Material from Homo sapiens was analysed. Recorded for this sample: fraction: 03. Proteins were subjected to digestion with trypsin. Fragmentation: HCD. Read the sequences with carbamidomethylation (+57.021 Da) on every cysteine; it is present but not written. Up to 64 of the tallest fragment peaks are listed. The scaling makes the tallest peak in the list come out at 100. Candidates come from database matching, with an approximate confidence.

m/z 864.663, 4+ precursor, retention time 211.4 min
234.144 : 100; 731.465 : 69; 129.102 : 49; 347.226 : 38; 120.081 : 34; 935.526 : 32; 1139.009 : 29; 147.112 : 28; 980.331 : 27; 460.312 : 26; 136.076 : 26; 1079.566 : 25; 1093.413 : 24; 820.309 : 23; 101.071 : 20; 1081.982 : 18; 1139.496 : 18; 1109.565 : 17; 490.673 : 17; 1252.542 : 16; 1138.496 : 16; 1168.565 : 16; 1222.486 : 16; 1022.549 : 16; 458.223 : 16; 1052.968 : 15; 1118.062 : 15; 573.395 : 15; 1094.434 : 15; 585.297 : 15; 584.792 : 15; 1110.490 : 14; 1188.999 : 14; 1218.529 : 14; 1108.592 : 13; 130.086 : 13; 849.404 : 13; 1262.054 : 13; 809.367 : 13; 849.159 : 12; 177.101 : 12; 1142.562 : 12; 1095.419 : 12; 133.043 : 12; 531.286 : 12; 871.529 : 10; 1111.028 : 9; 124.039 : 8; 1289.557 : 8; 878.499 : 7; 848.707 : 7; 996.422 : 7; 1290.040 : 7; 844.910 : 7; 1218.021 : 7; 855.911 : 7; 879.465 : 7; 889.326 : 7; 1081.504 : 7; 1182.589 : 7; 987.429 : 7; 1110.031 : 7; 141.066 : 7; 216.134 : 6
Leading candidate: KEAESCDCLQGFQLTHSLGGGTGSGM(+15.99)GTLLLSK (uncertain) or KEAESCDCLQGFQLTHSLGGGTGSGM(+15.99)GTLLISK (uncertain)
Ion assignments under the best match:
y1	147.11
y2	234.14
y3	347.23
y4	460.31
y5	573.40
y7	731.47
y8	878.50
y9	935.53
y10	1022.55
y11	1079.57
y23^2	1118.06
b4	458.22
b7	820.31
b8	980.33
b8^2	490.67
b9	1093.41
b17^2	996.42
b18^2	1052.97
b19^2	1081.50
b21^2	1138.50
b25^2	1289.56
y1-18	129.10
y1-17	130.09
y2-18	216.13
y11-18^2	531.29
y23-17^2	1109.57
b17-18^2	987.43
b24-17^2	1252.54
immonium Q	101.07
immonium F	120.08
immonium C(cam)	133.04